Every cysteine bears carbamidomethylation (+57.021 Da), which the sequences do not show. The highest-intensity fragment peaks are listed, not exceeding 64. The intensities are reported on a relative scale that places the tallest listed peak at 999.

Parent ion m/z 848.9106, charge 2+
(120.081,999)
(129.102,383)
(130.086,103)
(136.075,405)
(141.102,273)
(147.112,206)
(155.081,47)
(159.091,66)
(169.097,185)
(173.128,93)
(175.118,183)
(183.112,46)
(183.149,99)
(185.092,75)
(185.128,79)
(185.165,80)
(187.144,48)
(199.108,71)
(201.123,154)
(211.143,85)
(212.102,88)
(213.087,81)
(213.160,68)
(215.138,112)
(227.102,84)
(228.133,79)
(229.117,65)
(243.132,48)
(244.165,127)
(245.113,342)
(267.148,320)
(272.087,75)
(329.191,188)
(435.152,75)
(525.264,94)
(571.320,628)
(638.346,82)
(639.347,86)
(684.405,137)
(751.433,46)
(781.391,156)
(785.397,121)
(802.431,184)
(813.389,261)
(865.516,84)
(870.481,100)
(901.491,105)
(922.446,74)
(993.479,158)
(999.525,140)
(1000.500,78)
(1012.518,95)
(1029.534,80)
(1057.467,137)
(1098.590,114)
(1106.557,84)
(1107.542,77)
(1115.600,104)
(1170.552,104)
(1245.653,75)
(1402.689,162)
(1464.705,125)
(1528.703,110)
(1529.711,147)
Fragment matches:
175.118 → y1 +R
329.191 → y3 +PG
1057.467 → y9
1170.552 → y10 +I
1528.703 → y13 +PNF
813.389 → y14(2+) +P
169.097 → b2 +AP
1106.557 → y10-CH4SO
781.391 → y14-CH4SO(2+)
141.102 → a2
120.081 → Imm-F
136.075 → Imm-Y
1529.711 → y13 13C
Assignment: APPNFIAM(+15.99)YFAEPGR [very likely, 90%]
Modified residues: oxidation on M8 | Theoretical neutral mass: 1695.8079 Da | Cleavages seen: 6 of 14 | Organism: Stylophora pistillata | Residues the ladder does not order: P3-F5, A7-E12, P13-G14

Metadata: Enzyme used for proteolysis: trypsin. Fragmentation was carried out by HCD.